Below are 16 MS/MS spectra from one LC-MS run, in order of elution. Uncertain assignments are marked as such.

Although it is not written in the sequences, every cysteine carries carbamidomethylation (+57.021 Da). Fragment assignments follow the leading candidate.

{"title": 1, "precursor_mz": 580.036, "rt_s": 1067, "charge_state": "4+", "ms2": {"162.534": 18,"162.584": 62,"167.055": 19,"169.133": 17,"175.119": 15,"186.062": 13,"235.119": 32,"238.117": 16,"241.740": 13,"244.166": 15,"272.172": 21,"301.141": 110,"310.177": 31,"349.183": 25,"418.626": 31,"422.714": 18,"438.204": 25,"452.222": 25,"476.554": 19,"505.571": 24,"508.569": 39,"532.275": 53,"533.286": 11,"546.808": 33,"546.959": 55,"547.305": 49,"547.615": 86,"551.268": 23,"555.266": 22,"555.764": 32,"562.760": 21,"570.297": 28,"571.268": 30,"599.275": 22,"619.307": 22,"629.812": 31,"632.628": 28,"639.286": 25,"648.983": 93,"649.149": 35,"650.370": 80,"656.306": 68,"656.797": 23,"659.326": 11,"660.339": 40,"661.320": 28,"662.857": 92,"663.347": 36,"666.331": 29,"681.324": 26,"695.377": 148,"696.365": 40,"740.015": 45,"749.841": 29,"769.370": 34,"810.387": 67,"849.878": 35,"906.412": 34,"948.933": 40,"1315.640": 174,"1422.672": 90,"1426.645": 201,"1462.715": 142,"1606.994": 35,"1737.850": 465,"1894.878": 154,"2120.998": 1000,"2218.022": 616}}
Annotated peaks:
y2 +YK 310.177
y6 695.377
y7 +N(deam) 810.387
y11 1315.640
y12 +F 1462.715
y15^3 +QQH 619.307
y17 +HQ 2120.998
y18 +P 2218.022
y18^3 740.015
y18^4 555.266
b16 1894.878
a2 169.133
PH internal 235.119
Best hit: VPHQQQHFHRPDN(deam)GTNIYK, highly likely
Neutral mass: 2316.115 Da

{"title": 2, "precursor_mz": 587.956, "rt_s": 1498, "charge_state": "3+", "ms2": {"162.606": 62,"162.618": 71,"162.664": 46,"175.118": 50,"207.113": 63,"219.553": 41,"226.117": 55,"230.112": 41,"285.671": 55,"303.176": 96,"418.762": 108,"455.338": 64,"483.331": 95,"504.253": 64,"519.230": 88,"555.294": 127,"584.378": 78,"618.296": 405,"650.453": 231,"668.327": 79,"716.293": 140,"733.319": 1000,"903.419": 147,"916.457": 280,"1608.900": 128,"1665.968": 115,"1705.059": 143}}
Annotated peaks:
y1 +R 175.118
y4 +NNT 504.253
y5 +N 618.296
y6 +D 733.319
y8 +GI 903.419
b5 483.331
b6 +T 584.378
b9 +CN(deam)G 916.457
y6-NH3 716.293
Best hit: KLAAVTCN(deam)GIDNNNTR, highly likely
Protein match: Septin (LOC113115698, A0A6P6R134)
Neutral mass: 1760.846 Da

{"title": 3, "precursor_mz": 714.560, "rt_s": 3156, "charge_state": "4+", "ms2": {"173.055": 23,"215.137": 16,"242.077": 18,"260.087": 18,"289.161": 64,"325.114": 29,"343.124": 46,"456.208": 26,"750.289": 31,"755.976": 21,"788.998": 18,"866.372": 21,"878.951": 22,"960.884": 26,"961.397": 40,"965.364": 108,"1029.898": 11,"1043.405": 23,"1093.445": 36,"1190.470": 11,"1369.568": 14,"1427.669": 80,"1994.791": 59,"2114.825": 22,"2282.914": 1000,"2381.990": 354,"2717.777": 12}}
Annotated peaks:
y2 +NR 289.161
y6 750.289
y8 +SQ 965.364
y11 +EFK 1369.568
y16^2 960.884
y18 +GH 2114.825
y19^2 +A 1093.445
y20 +P 2282.914
y21 +V 2381.990
b2 +DG 173.055
b3 +S 260.087
b3-H2O 242.077
b4-H2O 343.124
b5-H2O 456.208
TI internal 215.137
Best hit: DGSTIVPAGHGSDYEEFKSQCADDNR, highly likely
Protein match: Coactosin-like protein (LOC113118236, A0A6P6RD08)
Neutral mass: 2854.211 Da

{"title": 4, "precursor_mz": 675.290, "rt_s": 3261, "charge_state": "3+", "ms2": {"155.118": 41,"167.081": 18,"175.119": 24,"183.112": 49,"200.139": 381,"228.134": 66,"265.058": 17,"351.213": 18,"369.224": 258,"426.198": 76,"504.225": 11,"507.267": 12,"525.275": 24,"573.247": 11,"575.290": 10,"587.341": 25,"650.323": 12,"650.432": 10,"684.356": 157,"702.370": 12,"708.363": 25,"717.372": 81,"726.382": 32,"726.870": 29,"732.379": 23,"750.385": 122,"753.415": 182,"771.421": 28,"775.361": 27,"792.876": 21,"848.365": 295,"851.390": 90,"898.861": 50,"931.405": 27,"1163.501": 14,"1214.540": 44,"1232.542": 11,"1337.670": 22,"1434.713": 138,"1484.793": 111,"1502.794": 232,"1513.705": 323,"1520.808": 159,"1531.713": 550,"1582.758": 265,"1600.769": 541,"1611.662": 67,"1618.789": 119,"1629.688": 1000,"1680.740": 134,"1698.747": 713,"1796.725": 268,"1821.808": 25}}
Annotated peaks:
y1 +R 175.119
y3 +PP 369.224
y7 848.365
y14 1796.725
y14^2 898.861
b2 +NI 228.134
y3-H2O 351.213
y5-H3PO4 525.275
y7-H3PO4 750.385
y8-H3PO4 931.405
y14-H3PO4 1698.747
a2 200.139
Best hit: NIPS(ph)PHRLT(ph)PQSS(ph)PPR, more likely than not; else NIPS(ph)PHRLT(ph)PQS(ph)SPPR, less likely
Neutral mass: 2022.848 Da

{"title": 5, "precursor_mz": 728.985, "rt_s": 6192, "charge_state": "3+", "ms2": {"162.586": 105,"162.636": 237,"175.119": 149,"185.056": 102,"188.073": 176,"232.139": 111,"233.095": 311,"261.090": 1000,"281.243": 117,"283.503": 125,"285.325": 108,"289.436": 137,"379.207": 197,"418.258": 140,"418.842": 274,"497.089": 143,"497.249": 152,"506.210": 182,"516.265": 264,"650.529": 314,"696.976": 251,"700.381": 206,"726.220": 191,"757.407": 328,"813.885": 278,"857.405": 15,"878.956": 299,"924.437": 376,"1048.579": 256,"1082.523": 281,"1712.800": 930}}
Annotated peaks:
y1 +R 175.119
y2 +G 232.139
y3 +F 379.207
y4 +H 516.265
y6 +AL 700.381
y7 +G 757.407
b2 +ME 261.090
y16-H3PO4 1712.800
a2 233.095
Best hit: MELS(ph)GSEEDLQQGALHFGR picked at isotope +1, about even; else MELSGS(ph)EEDLQQGALHFGR picked at isotope +1, about even
Protein match: WD repeat-containing protein 20-like (LOC113058845, A0A6P6LE39)
Neutral mass: 2183.933 Da (M+1 peak)

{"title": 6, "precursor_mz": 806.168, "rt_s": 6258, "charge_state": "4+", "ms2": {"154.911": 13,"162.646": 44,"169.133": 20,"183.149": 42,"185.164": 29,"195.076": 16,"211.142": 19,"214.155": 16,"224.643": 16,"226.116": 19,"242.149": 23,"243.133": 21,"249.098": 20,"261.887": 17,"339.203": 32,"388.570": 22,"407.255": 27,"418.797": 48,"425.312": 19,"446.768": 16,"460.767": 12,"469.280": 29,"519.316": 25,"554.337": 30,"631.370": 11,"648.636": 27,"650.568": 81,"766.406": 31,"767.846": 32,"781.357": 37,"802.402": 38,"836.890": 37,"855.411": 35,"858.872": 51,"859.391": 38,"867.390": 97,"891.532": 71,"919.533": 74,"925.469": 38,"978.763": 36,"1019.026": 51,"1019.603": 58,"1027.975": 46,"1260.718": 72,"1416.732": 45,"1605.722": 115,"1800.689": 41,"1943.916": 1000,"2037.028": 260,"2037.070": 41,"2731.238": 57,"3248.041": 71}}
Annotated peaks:
y4 554.337
y6 +PD 766.406
y14^2 767.846
y15 +A 1605.722
y16^2 +Q 867.390
y18 +PI 1943.916
y18^3 648.636
b9^2 469.280
y16-NH3^2 858.872
y19-H2O^2 1027.975
y27-H2O^2 1416.732
b9-H2O 919.533
b9-NH3^2 460.767
b10-NH3 1019.603
b12-H2O 1260.718
b12-NH3^2 631.370
PI-CO internal 183.149
PI internal 211.142
IQ-CO internal 214.155
IQ internal 242.149
IE internal 243.133
PIQ internal 339.203
Best hit: QKDKPVAGIVIEPIQAEGGDN(deam)HASPDFFIK, less likely
Neutral mass: 3220.643 Da

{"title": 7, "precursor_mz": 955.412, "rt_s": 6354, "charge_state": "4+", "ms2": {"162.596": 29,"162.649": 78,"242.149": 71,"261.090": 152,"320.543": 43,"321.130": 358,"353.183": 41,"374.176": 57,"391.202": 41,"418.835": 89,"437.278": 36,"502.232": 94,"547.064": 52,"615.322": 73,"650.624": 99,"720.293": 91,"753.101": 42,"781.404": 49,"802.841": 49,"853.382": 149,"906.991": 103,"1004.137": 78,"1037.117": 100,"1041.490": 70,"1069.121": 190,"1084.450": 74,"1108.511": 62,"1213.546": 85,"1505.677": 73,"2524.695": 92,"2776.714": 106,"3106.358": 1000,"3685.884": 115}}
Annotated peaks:
y5 720.293
y10 1213.546
b2 +ME 261.090
b3 +L 374.176
b4 +Q 502.232
b5 +L 615.322
y28-H3PO4 3106.358
LQ internal 242.149
SPAP internal 353.183
Best hit: MELQLPS(ph)ENY(ph)N(deam)GGINSAKSPARSPAPLDQPCCR, about even; else MELQLPS(ph)EN(deam)Y(ph)NGGINSAKSPARSPAPLDQPCCR, less likely; else MELQLPS(ph)ENY(ph)NGGIN(deam)SAKSPARSPAPLDQPCCR, less likely
Neutral mass: 3817.619 Da

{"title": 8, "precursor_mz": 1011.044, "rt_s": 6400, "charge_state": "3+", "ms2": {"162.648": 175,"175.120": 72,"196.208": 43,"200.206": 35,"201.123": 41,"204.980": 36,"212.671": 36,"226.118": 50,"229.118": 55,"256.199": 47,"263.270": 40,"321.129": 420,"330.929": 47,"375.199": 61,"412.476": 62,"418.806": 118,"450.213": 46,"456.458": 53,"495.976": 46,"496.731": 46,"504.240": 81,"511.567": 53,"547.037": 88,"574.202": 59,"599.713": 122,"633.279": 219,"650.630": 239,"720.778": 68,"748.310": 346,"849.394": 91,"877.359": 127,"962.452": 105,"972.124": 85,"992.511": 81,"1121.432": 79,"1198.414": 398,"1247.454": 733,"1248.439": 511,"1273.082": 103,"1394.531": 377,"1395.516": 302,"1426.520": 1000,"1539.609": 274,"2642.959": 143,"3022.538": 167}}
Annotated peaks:
y1 +R 175.120
y3 +AE 375.199
y4 +E 504.240
y5 +E 633.279
y6 +D 748.310
y7 +E 877.359
y9 +DE 1121.432
b11 1198.414
b11^2 599.713
b13 +ID 1426.520
b14 +L 1539.609
y11-H3PO4 1247.454
y12-H3PO4 1394.531
DI-CO internal 201.123
DI internal 229.118
Best hit: KHNGADDDDDDIDLFGS(ph)DEEDEEAER, highly likely
Neutral mass: 3030.110 Da

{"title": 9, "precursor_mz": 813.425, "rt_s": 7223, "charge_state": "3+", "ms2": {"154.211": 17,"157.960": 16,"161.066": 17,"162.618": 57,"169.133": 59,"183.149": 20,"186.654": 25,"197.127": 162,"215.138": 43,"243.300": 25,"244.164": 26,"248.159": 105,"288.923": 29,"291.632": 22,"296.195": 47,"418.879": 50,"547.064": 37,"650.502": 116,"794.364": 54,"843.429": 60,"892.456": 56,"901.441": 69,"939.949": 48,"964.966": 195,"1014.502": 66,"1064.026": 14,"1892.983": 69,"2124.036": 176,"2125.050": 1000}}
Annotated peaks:
y2 +TK 248.159
y14^2 843.429
y16^2 +QN(deam) 964.966
y17^2 +V 1014.502
y18 +P 2125.050
b2 +IT 215.138
b2-H2O 197.127
b3-H2O 296.195
Best hit: ITVPVQN(deam)FTNLQFRDTSLDTK, more likely than not; else ITVPVQ(deam)NFTNLQFRDTSLDTK, less likely; else ITVPVQNFTN(deam)LQFRDTSLDTK, less likely
Neutral mass: 2437.253 Da

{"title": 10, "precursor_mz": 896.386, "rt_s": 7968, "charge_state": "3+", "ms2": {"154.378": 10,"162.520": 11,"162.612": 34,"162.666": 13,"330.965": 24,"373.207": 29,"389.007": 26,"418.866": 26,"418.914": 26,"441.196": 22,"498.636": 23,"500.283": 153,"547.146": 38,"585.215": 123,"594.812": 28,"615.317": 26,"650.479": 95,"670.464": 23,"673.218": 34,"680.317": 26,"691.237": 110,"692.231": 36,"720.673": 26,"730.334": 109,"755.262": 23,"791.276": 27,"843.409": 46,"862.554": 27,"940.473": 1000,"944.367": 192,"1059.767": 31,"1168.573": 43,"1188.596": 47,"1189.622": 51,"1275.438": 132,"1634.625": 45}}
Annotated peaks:
y5 500.283
y6 +D 615.317
y7 +D 730.334
y8 +L 843.409
y9 +P 940.473
y11 +DI 1168.573
b6 691.237
b11 1275.438
b14 +IMD 1634.625
b6-H2O 673.218
PLDD internal 441.196
PQDED internal 585.215
Best hit: N(deam)EGCTQPQDEDIMDIPLDDPAANK, more likely than not; else NEGCTQ(deam)PQDEDIMDIPLDDPAANK, less likely
Protein match: Neurogranin (Protein kinase C substrate, RC3) a (nrgna, A0A6P6K8I9)
Neutral mass: 2686.136 Da

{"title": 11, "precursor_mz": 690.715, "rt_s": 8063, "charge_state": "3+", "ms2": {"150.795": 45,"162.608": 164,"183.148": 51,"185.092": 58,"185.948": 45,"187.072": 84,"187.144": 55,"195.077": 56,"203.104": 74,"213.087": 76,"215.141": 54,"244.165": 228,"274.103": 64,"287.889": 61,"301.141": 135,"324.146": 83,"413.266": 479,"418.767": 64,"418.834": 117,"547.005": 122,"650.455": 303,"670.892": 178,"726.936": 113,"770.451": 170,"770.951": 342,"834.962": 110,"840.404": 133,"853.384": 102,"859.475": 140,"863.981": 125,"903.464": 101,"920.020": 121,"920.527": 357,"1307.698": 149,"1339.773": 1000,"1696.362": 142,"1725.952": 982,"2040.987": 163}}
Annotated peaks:
y2 +PK 244.165
y7 903.464
y11 1339.773
y12^2 +L 726.936
y13^2 +S 770.451
y14^2 +E 834.962
y15 +G 1725.952
y16^2 +L 920.020
b2-H2O 213.087
a2 203.104
GE internal 187.072
TL-CO internal 187.144
TL internal 215.141
GES internal 274.103
y13^2+i 770.951
y16^2+i 920.527
Best hit: ETLGESLPLIITRLCEPK picked at isotope +1, highly likely
Neutral mass: 2069.123 Da (M+1 peak)

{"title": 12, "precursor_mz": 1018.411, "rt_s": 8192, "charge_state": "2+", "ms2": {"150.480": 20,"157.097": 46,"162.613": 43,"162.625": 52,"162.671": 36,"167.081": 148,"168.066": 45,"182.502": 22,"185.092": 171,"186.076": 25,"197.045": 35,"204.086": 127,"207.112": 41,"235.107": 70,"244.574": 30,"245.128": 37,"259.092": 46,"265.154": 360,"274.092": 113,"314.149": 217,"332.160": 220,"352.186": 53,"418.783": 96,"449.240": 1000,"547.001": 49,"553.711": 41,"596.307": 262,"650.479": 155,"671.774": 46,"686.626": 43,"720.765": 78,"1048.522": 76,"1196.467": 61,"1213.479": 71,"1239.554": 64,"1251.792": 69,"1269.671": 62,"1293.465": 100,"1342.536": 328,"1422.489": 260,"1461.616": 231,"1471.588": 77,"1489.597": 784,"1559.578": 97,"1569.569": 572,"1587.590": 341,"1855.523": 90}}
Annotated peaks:
y2 +FV 265.154
y3 +S 352.186
y4 +P 449.240
y5 +F 596.307
b2 +EE 259.092
b11^2 720.765
b12 +F 1587.590
b10-H2O 1293.465
b11-H3PO4 1342.536
b11-H3PO4^2 671.774
b12-H3PO4 1489.597
b12-H2O 1569.569
a12 1559.578
PS-CO internal 157.097
PS-H2O internal 167.081
PS internal 185.092
SF-CO internal 207.112
SF internal 235.107
FP internal 245.128
FPS-H2O internal 314.149
FPS internal 332.160
Best hit: EELDDERS(ph)QEEFPSFV, highly likely
Protein match: Trichohyalin-like isoform X1 (LOC113073665, A0A6P6N195)
Neutral mass: 2034.807 Da

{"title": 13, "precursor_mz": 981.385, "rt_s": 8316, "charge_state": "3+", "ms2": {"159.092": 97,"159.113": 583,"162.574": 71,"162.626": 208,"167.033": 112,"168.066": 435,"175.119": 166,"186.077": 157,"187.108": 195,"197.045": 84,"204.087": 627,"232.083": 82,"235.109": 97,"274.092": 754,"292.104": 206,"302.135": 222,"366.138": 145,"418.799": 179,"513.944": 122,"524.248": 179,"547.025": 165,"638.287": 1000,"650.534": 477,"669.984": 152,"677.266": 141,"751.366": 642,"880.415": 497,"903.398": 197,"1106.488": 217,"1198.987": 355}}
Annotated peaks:
y1 +R 175.119
y4 +SFD 524.248
y5 +N 638.287
y6 +L 751.366
y7 +E 880.415
b2 +SV 187.108
b3 +D 302.135
b9 1106.488
a2 159.113
SF internal 235.109
Imm-W 159.092
Best hit: SVDFNNWKDWEDDS(ph)DEELNSFDR, highly likely
Protein match: Prostaglandin E synthase 3 (LOC113065460, A0A6P6M9D2)
Neutral mass: 2941.133 Da

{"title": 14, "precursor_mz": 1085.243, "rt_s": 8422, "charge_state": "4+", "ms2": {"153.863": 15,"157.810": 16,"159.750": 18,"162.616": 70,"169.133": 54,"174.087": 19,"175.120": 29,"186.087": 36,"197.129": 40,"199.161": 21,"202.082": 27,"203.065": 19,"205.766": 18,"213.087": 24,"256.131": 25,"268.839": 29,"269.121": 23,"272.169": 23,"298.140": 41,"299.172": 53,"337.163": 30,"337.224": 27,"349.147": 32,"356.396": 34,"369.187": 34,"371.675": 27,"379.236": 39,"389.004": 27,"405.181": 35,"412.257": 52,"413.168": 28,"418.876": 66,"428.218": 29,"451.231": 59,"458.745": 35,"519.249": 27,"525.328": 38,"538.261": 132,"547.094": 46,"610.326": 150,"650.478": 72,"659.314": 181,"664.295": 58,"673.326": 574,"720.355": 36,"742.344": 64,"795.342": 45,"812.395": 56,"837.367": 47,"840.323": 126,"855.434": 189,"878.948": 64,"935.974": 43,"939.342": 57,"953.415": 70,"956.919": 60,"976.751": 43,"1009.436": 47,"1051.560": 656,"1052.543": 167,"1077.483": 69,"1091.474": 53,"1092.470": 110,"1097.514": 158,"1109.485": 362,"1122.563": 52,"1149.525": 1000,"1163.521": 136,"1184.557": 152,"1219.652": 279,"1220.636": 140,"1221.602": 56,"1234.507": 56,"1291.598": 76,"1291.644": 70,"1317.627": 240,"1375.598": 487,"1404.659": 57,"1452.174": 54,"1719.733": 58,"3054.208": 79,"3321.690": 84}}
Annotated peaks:
y1 +R 175.120
y4 +SQE 519.249
y6 +PG 673.326
y6^2 337.163
y7 +S(ph) 840.323
y8 +L 953.415
y10 +PV 1149.525
y12 +PA 1317.627
y12^2 659.314
y13 +S 1404.659
b6 664.295
b7 +M 795.342
b10 +SNL 1109.485
y7-H3PO4 742.344
y7-H3PO4^2 371.675
y8-H3PO4 855.434
y8-H3PO4^2 428.218
y10-H3PO4 1051.560
y12-H3PO4 1219.652
y12-H3PO4^2 610.326
y17-H3PO4^2 878.948
b3-H2O 298.140
b10-H2O 1091.474
b10-NH3 1092.470
PV-CO internal 169.133
SN-CO internal 174.087
PV internal 197.129
SN internal 202.082
SD internal 203.065
PN(deam) internal 213.087
SPA internal 256.131
RPD internal 369.187
PPQQ internal 451.231
PPQQS internal 538.261
Best hit: LSDSNFMSNLPN(deam)GYMSDLQRPDPPQQSPAPVLS(ph)PGSQER, more likely than not; else LSDSNFMSNLPNGYMSDLQRPDPPQQSPAPVLS(ph)PGSQER picked at isotope +1, less likely
Neutral mass: 4336.943 Da

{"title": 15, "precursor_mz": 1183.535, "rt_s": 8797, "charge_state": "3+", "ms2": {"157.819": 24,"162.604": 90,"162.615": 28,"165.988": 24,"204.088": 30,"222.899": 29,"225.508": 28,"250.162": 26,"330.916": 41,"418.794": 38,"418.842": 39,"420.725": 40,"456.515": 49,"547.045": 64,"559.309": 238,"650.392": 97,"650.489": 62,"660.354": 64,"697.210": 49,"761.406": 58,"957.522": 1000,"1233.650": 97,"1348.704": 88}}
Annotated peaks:
y5 559.309
y6 +T 660.354
y7 +T 761.406
y9 +PV 957.522
y11 +YL 1233.650
y12 +D 1348.704
Best hit: FS(ph)PLATDIMSHTCGSLDESADYLPVTTPSVEK, less likely; else FSPLATDIMSHTCGS(ph)LDESADYLPVTTPSVEK, less likely; else FSPLATDIMS(ph)HTCGSLDESADYLPVTTPSVEK, less likely; else FSPLATDIMSHTCGSLDES(ph)ADYLPVTTPSVEK, less likely
Neutral mass: 3547.583 Da

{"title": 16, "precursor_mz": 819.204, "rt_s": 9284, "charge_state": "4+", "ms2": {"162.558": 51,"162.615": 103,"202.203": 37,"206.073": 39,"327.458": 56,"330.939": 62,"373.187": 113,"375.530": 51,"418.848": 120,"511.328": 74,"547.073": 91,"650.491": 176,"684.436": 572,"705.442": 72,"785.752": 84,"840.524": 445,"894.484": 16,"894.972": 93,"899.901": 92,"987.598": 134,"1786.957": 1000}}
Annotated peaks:
y6 684.436
y8 +GV 840.524
y9 +F 987.598
b5 511.328
b17 1786.957
PFQ internal 373.187
Best hit: KPSVVPGPIS(ph)PPRSPPLPFQQFGVPLSVLR, less likely; else KPSVVPGPISPPRS(ph)PPLPFQQFGVPLSVLR, less likely
Neutral mass: 3272.787 Da

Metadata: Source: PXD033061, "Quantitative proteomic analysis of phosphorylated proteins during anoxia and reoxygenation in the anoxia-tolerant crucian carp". The sample was sourced from Carassius carassius. Conditions of this sample: material: brain; extract: phosphopeptides (TiO2 enrichment). Proteolytic enzyme: trypsin. These spectra were measured on Q Exactive.